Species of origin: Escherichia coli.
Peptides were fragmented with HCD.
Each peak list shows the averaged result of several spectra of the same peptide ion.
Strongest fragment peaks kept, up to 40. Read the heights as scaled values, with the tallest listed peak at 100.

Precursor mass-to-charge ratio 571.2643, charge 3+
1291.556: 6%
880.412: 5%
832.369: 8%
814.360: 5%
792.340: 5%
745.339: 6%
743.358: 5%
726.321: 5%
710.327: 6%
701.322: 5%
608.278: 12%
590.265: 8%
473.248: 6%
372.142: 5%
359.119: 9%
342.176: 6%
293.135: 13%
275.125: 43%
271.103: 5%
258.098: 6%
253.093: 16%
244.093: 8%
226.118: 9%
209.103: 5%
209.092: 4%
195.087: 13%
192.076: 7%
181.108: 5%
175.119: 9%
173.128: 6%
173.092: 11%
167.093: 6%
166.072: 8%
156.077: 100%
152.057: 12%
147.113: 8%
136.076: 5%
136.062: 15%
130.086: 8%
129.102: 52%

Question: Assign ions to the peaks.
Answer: 156.077 -> y1 | 293.135 -> y2 | 608.278 -> y5 | 745.339 -> y6 | 832.369 -> y7 | 792.340 -> y13 2+ | 743.358 -> b6 | 880.412 -> b7 | 710.327 -> b12 2+ | 275.125 -> y2-H2O | 590.265 -> y5-H2O | 814.360 -> y7-H2O | 701.322 -> b12-H2O 2+

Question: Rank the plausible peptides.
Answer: KN(me)EDIEHSHTVDHH - near certain, 99%

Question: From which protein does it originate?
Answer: Multidrug efflux pump subunit AcrB (acrB, P31224), residues 1036 to 1049.